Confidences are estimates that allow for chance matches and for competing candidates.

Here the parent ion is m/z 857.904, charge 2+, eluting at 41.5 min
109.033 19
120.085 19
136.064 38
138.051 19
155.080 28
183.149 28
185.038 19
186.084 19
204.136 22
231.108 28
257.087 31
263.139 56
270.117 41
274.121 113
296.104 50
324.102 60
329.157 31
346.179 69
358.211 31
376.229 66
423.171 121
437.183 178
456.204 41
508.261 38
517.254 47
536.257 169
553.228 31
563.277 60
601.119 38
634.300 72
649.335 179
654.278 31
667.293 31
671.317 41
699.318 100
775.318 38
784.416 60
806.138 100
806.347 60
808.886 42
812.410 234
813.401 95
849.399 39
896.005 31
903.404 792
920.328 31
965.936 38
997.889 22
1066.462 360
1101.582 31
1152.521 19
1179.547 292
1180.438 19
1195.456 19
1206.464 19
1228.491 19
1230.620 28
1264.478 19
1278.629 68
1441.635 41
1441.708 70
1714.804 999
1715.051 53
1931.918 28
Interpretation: IC(cam)YVLYPGDATEEGK
Est. probability: 0.99
Mods: carbamidomethylation on C2
Chemical formula: C76H115N17O26S
Explained intensity: 72%
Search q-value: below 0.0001
Observed mass: 1713.793 Da
Annotated peaks: 155.080 (internal PG) | 204.136 (y2) | 263.139 (internal YV) | 274.121 (b2) | 296.104 (internal C(cam)Y-CO) | 324.102 (internal C(cam)Y) | 423.171 (internal C(cam)YV) | 437.183 (b3) | 508.261 (a4) | 536.257 (b4) | 563.277 (y5) | 634.300 (y6) | 649.335 (b5) | 806.347 (y8) | 812.410 (b6) | 849.399 (parent-NH3^2) | 903.404 (y9) | 1066.462 (y10) | 1152.521 (b10) | 1179.547 (y11) | 1278.629 (y12) | 1441.708 (y13) | 1714.804 (parent)

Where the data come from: Phosphopeptide analysis by LC-MS/MS on a TripleTOF 5600; identification with Mascot and label-free quantification with Skyline. Experimental condition: organism: Physcomitrella patens. The proteins had been digested by trypsin. Instrument: TripleTOF 5600.